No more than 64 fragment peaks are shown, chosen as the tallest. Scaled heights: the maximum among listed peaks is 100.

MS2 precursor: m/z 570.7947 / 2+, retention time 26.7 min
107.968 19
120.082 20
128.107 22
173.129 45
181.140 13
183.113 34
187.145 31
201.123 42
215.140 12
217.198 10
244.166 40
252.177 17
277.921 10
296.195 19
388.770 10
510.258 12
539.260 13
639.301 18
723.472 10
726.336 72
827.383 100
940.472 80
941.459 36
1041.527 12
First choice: VTLTSEEEAR[Label:13C(6)]
Confidence: firm
Mods: a heavy SILAC label on R10; Molecular formula: C40[13C]6H79N13O20; Mass error: -1.5 ppm; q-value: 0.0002; Protein: L-lactate dehydrogenase A chain (LDHA, P00338); Species: Homo sapiens; Order taken from the database: none
What each peak is: 827.383 -> y7 | 940.472 -> y8 | 726.336 -> y6 | 173.129 -> a2 | 201.123 -> b2 | 183.113 -> b2-H2O | 187.145 -> internal TL-CO | 296.195 -> b3-H2O | 639.301 -> y5 | 252.177 -> y2 | 181.140 -> y1 | 215.140 -> internal TL | 510.258 -> y4 | 1041.527 -> y9

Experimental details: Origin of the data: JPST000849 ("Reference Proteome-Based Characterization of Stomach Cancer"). This one is from Homo sapiens. Quantitative proteomic characterization of stomach (gastric) cancer cell lines using a SILAC-labelled reference proteome as an internal standard. Several gastric cancer cell lines (SNU-1, SNU-5, SNU-16, MKN-45, MKN-74) were analysed with replicates and peptide fractionation. The sample: strain: SNU-1; material: cells; health: stomach cancer; fraction: fraction 7. The digestion used trypsin. The fragmentation method was HCD, and the measurements were made on Q Exactive.